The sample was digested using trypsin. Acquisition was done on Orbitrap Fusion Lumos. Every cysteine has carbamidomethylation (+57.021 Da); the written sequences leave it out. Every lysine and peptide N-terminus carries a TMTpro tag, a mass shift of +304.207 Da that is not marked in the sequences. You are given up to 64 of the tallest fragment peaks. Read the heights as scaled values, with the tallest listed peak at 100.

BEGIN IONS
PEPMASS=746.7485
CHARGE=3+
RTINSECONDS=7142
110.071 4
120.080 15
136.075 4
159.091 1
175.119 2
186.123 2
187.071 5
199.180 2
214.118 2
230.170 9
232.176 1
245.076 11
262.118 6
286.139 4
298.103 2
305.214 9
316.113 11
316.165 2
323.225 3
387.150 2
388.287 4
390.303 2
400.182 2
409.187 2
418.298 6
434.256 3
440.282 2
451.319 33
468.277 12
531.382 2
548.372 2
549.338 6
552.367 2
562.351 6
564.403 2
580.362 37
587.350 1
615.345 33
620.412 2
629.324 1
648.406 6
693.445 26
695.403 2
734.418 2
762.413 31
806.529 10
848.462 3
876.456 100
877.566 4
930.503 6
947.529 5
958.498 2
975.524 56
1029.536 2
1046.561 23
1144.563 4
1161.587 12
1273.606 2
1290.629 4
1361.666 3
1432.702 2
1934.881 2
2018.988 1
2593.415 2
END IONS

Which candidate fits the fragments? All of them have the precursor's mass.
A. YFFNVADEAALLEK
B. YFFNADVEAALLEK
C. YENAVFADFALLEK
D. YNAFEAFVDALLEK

Option A, YFFNVADEAALLEK.

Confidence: confident
Annotation:
imm F: 120.080
imm Y: 136.075
internal NV-28: 186.123
internal AD: 187.071
internal NV: 214.118
internal DE: 245.076
internal FN: 262.118
internal VAD: 286.139
internal ADE-18: 298.103
cleaved tag: 305.214
internal ADE: 316.113
internal ADEA: 387.150
internal NVAD: 400.182
internal FFN: 409.187
a(1): 440.282
y(1): 451.319
b(1): 468.277
y(2)-18: 562.351
y(2): 580.362
a(2): 587.350
b(2): 615.345
y(3): 693.445
a(3): 734.418
b(3): 762.413
y(4): 806.529
a(4): 848.462
b(4): 876.456
y(5): 877.566
a(5): 947.529
b(5)-17: 958.498
b(5): 975.524
b(6)-17: 1029.536
b(6): 1046.561
b(7)-17: 1144.563
b(7): 1161.587
b(8)-17: 1273.606
b(8): 1290.629
b(9): 1361.666
b(10): 1432.702